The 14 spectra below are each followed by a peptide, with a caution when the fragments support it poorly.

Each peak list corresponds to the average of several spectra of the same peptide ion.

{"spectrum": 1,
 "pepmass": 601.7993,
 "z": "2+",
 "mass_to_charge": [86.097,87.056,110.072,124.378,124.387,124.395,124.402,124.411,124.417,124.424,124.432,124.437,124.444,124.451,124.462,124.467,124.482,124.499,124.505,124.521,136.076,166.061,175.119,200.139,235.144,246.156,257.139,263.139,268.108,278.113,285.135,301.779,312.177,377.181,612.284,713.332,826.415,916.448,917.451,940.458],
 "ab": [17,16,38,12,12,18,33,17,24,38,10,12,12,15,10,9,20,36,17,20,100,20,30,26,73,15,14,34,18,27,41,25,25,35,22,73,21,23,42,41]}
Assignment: VYNITNGEHR
Assignment confidence: confident
Other possibilities: none found
Intensity explained: 51%
Source protein: Uncharacterized protein YbjS (ybjS, P75821)
Taxon: Escherichia coli
Assigned peaks: 86.097 -> immonium L/I, 87.056 -> immonium N, 110.072 -> immonium H, 136.076 -> immonium Y, 175.119 -> y1, 235.144 -> a2, 263.139 -> b2, 278.113 -> int(YN), 312.177 -> y2, 377.181 -> b3, 612.284 -> y5, 713.332 -> y6, 826.415 -> y7, 940.458 -> y8

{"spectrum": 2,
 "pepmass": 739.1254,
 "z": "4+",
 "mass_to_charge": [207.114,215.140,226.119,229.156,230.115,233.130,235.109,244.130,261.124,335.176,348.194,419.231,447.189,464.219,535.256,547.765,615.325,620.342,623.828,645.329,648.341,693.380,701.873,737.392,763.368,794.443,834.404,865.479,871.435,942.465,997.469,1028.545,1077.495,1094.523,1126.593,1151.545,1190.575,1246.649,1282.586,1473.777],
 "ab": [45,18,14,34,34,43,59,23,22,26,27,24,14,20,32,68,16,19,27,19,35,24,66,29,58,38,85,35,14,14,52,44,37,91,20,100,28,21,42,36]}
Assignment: YAIALNLERDSVGAVVMGPYADLAEGMK
Assignment confidence: confident
Other possibilities: none found
Intensity explained: 72%
Source protein: ATP synthase subunit alpha (atpA, P0ABB0)
Taxon: Escherichia coli
Assigned peaks: 207.114 -> a2, 226.119 -> int(SVG-H2O), 235.109 -> b2, 244.130 -> int(SVG), 261.124 -> y2-NH3, 335.176 -> y3, 348.194 -> b3, 419.231 -> b4, 447.189 -> y4-NH3, 464.219 -> y4, 535.256 -> y5, 547.765 -> y10++, 623.828 -> b11++, 648.341 -> y6, 701.873 -> b13++, 737.392 -> b14++, 763.368 -> y7, 834.404 -> y8, 997.469 -> y9, 1077.495 -> y10-NH3, 1094.523 -> y10, 1151.545 -> y11, 1246.649 -> b11, 1282.586 -> y12, 1473.777 -> b14

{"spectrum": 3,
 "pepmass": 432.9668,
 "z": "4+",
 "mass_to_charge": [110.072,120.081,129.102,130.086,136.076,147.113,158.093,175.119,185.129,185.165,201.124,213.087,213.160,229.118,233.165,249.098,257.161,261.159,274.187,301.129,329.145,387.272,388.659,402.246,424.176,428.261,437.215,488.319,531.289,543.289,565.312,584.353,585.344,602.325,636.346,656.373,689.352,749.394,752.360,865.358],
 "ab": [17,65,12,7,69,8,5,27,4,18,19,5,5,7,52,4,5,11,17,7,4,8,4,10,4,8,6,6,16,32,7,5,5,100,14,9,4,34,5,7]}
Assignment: YHPHGDSAVYNTIVR
Assignment confidence: fairly confident
Other possibilities: none found
Intensity explained: 28%
Assigned peaks: 110.072 -> immonium H, 136.076 -> immonium Y, 158.093 -> y1-NH3, 175.119 -> y1, 257.161 -> y2-NH3, 274.187 -> y2, 301.129 -> b2, 387.272 -> y3, 388.659 -> b7-H2O++, 424.176 -> b8-H2O++, 488.319 -> y4, 584.353 -> y5-H2O, 865.358 -> b8

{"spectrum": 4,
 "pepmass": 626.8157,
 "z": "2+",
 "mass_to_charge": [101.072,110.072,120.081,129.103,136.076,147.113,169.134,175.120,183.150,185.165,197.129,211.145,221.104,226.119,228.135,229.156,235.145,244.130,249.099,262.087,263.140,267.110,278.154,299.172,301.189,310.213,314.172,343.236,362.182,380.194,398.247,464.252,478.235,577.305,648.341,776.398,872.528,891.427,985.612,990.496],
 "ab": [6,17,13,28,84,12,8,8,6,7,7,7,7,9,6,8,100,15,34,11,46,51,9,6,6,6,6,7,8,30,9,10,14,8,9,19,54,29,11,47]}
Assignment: YVVDGAAVAEMK
Assignment confidence: confident
Other possibilities: none found
Intensity explained: 57%
Assigned peaks: 129.103 -> y1-H2O, 136.076 -> immonium Y, 147.113 -> y1, 235.145 -> a2, 263.140 -> b2, 278.154 -> y2, 299.172 -> int(GAAV), 314.172 -> int(VVD), 380.194 -> y8-NH3++, 478.235 -> y4, 577.305 -> y5, 648.341 -> y6, 776.398 -> y8, 891.427 -> y9, 990.496 -> y10

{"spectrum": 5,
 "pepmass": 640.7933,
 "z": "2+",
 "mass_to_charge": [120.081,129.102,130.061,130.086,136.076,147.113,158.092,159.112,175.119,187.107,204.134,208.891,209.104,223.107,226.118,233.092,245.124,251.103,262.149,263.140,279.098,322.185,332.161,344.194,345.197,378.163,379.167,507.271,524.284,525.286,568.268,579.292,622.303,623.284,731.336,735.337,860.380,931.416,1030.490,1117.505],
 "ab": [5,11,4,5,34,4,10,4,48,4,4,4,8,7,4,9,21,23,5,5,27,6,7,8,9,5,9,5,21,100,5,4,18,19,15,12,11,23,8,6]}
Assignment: YSVAEYYTER
Assignment confidence: confident
Other possibilities: none found
Intensity explained: 37%
Source protein: Outer membrane protein assembly factor BamD (bamD, P0AC02)
Taxon: Escherichia coli
Assigned peaks: 136.076 -> immonium Y, 158.092 -> y1-NH3, 175.119 -> y1, 223.107 -> a2, 233.092 -> b2-H2O, 251.103 -> b2, 332.161 -> b3-H2O, 568.268 -> y4, 731.336 -> y5, 860.380 -> y6, 931.416 -> y7, 1030.490 -> y8

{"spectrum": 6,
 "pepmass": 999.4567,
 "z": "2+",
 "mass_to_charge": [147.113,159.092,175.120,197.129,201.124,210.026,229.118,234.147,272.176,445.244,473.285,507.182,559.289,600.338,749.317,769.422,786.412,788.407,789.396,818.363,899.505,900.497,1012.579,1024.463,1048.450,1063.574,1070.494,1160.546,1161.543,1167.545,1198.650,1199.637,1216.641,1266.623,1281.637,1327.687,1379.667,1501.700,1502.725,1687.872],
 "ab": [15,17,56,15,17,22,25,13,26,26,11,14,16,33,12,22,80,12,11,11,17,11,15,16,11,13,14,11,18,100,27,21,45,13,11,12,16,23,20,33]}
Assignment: WIEEC(+57.02)LPPQQYESYR
Assignment confidence: fairly confident
Other possibilities: none found
Intensity explained: 25%
Source protein: L-rhamnonate dehydratase (rhmD, P77215)
Taxon: Escherichia coli
Assigned peaks: 159.092 -> immonium W, 175.120 -> y1, 272.176 -> a2, 1070.494 -> y8, 1167.545 -> y9, 1281.637 -> b10

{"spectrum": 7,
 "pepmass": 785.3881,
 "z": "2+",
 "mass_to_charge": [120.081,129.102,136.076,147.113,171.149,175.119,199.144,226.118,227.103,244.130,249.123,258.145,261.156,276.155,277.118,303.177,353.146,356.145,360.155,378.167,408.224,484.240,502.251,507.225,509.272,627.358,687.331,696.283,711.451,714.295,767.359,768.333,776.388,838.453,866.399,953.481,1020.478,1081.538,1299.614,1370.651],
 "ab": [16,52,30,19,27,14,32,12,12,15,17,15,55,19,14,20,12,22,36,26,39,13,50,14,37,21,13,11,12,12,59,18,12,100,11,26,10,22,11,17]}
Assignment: VVASMQ(+0.98)DPNPQVAGR
Assignment confidence: fairly confident
Other possibilities: none found
Intensity explained: 27%
Source protein: Riboflavin biosynthesis protein RibD (ribD, P25539)
Taxon: Escherichia coli
Assigned peaks: 171.149 -> a2, 175.119 -> y1, 199.144 -> b2, 258.145 -> int(VAS), 303.177 -> y3, 627.358 -> y6, 776.388 -> parent-H2O++, 838.453 -> y8, 953.481 -> y9

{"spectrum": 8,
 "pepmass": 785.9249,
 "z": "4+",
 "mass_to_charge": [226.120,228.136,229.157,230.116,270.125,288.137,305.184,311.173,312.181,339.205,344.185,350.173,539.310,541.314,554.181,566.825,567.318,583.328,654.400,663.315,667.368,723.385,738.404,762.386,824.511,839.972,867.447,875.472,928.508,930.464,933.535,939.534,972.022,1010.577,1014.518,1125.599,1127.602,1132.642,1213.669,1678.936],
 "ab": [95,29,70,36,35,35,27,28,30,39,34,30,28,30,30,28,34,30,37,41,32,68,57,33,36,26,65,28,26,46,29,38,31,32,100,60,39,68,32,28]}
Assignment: WTLSQVTELFEKPLLDLLFEAQQVHR
Assignment confidence: fairly confident
Other possibilities: none found
Intensity explained: 33%
Source protein: Biotin synthase (bioB, P12996)
Taxon: Escherichia coli
Assigned peaks: 270.125 -> b2-H2O, 288.137 -> b2, 312.181 -> y2, 344.185 -> int(TEL), 539.310 -> y4, 667.368 -> y5, 738.404 -> y6, 839.972 -> y14++, 867.447 -> y7, 1014.518 -> y8, 1127.602 -> y9, 1213.669 -> y20++, 1678.936 -> y14

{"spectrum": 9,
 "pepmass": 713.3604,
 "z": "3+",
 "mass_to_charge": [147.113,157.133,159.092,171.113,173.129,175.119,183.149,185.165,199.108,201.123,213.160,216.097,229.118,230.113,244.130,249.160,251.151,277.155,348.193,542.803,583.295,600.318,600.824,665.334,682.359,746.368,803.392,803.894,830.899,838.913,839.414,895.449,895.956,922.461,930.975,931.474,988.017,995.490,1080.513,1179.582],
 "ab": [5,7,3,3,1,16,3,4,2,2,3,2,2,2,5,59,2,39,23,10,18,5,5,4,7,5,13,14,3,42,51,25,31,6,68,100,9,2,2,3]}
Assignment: YLAIAN(+0.98)YEDRFVVPSSHR
Assignment confidence: confident
Other possibilities: none found
Intensity explained: 67%
Source protein: Respiratory nitrate reductase 1 beta chain (narH, P11349)
Taxon: Escherichia coli
Assigned peaks: 175.119 -> y1, 249.160 -> a2, 277.155 -> b2, 348.193 -> b3, 542.803 -> y9++, 583.295 -> y5, 600.318 -> y10++, 600.824 -> y10++ M+1, 665.334 -> y6-NH3, 682.359 -> y6, 746.368 -> y12++, 803.894 -> y13++, 830.899 -> y14-NH3++, 839.414 -> y14++, 895.956 -> y15++, 922.461 -> y16-H2O++, 931.474 -> y16++, 988.017 -> y17++

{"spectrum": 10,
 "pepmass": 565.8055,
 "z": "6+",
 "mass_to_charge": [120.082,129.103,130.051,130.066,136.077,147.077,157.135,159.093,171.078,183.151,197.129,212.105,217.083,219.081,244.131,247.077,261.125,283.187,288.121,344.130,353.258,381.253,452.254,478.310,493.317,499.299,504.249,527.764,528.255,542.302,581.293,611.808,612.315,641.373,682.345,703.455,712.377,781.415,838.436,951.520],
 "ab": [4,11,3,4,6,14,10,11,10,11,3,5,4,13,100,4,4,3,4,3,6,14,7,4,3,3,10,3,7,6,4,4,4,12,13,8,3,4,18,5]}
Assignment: YLHTLHTMGPAPEPN(+0.98)LTILWSEALPIAFKK
Assignment confidence: tentative
Other possibilities: none found
Assigned peaks: 120.082 -> immonium F, 129.103 -> y1-H2O, 136.077 -> immonium Y, 159.093 -> immonium W, 493.317 -> y4, 527.764 -> b9++, 611.808 -> b11++, 612.315 -> b11++ M+1, 703.455 -> y6

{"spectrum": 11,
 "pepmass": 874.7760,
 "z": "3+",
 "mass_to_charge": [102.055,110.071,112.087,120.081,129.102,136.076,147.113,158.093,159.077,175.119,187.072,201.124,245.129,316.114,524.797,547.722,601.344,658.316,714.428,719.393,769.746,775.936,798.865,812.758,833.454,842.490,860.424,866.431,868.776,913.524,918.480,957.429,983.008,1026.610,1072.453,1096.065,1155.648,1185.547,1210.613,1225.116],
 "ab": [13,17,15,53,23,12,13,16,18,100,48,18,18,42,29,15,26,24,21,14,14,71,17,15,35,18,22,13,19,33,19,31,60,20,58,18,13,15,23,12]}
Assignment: GEEVSRPSDDILFEIAQLAAQGVR and a sodium ion in place of a proton (+21.982 Da), position not fixed by the fragments
Assignment confidence: confident
Other possibilities: none found
Source protein: tRNA-2-methylthio-N(6)-dimethylallyladenosine synthase (miaB, P0AEI1)
Taxon: Escherichia coli
Assigned peaks: 102.055 -> immonium E, 112.087 -> immonium R-NH3, 120.081 -> immonium F, 158.093 -> y1-NH3, 159.077 -> a2, 175.119 -> y1, 187.072 -> b2, 316.114 -> b3, 601.344 -> y6, 658.316 -> b6, 714.428 -> y7, 719.393 -> y13++, 769.746 -> y21+++, 775.936 -> y14++, 798.865 -> b14++, 812.758 -> y22+++, 833.454 -> y15++, 842.490 -> y8, 868.776 -> parent-H2O+++, 913.524 -> y9, 957.429 -> b9, 983.008 -> y18++, 1026.610 -> y10, 1072.453 -> b10, 1096.065 -> y20-NH3++, 1185.547 -> b11

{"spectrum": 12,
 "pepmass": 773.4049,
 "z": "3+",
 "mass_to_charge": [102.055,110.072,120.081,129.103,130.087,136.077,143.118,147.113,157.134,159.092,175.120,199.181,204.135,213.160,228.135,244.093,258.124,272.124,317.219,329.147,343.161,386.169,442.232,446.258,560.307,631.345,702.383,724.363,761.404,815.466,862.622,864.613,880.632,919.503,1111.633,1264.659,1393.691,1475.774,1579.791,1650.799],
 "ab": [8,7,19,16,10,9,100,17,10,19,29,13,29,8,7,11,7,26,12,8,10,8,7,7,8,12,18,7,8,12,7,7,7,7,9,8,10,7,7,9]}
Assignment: GIGDVLIAWENEALLAANELGK plus a sodium ion in place of a proton (+21.982 Da), site not determined
Assignment confidence: confident
Other possibilities: none found
Source protein: Sulfate-binding protein (sbp, P0AG78)
Taxon: Escherichia coli
Assigned peaks: 102.055 -> immonium E, 129.103 -> y1-H2O, 130.087 -> y1-NH3, 143.118 -> a2, 147.113 -> y1, 159.092 -> immonium W, 204.135 -> y2, 213.160 -> int(VL), 228.135 -> b3, 244.093 -> int(NE), 258.124 -> int(AW), 272.124 -> int(GDV), 317.219 -> y3, 343.161 -> b4, 386.169 -> int(AANE), 442.232 -> b5, 446.258 -> y4, 560.307 -> y5, 631.345 -> y6, 702.383 -> y7, 815.466 -> y8, 1393.691 -> y13, 1579.791 -> y14, 1650.799 -> y15

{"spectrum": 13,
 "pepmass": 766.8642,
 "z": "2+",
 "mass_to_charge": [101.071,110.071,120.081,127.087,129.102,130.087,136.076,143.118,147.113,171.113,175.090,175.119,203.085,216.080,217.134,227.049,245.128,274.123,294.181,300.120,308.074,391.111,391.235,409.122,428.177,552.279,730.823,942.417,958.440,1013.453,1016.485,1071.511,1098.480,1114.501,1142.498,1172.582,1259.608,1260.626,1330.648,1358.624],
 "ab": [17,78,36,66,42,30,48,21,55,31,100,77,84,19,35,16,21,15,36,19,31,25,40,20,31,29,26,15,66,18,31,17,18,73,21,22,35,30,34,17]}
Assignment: AMASGVSAC(+57.02)LATPFK plus a sodium ion in place of a proton (+21.982 Da), site not determined
Assignment confidence: fairly confident
Other possibilities: none found
Source protein: 3-oxoacyl-[acyl-carrier-protein] synthase 1 (fabB, P0A953)
Taxon: Escherichia coli
Assigned peaks: 120.081 -> immonium F, 175.090 -> a2, 203.085 -> b2, 274.123 -> b3, 1016.485 -> y9, 1172.582 -> y11, 1259.608 -> y12, 1260.626 -> y12 M+1, 1330.648 -> y13

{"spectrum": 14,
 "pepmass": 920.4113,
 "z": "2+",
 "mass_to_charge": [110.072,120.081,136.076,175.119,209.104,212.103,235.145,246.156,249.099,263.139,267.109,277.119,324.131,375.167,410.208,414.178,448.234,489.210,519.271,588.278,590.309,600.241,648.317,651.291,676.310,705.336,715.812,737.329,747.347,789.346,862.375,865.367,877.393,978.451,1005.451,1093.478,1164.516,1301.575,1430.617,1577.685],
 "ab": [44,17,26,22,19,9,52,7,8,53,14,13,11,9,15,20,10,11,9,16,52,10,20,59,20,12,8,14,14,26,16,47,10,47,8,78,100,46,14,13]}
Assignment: YVFEHADIC(+57.02)DAAAMAR
Assignment confidence: confident
Other possibilities: none found
Intensity explained: 91%
Assigned peaks: 110.072 -> immonium H, 120.081 -> immonium F, 136.076 -> immonium Y, 175.119 -> y1, 209.104 -> int(HA), 235.145 -> a2, 246.156 -> y2, 249.099 -> int(EH-H2O), 263.139 -> b2, 267.109 -> int(EH), 277.119 -> int(FE), 324.131 -> int(HAD), 410.208 -> b3, 414.178 -> int(FEH), 448.234 -> y4, 519.271 -> y5, 590.309 -> y6, 648.317 -> a5, 651.291 -> y12++, 676.310 -> b5, 705.336 -> y7, 715.812 -> y13++, 747.347 -> b6, 789.346 -> y14++, 862.375 -> b7, 865.367 -> y8, 978.451 -> y9, 1093.478 -> y10, 1164.516 -> y11, 1301.575 -> y12, 1430.617 -> y13, 1577.685 -> y14

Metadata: Species: Escherichia coli. Ion dissociation was performed by HCD.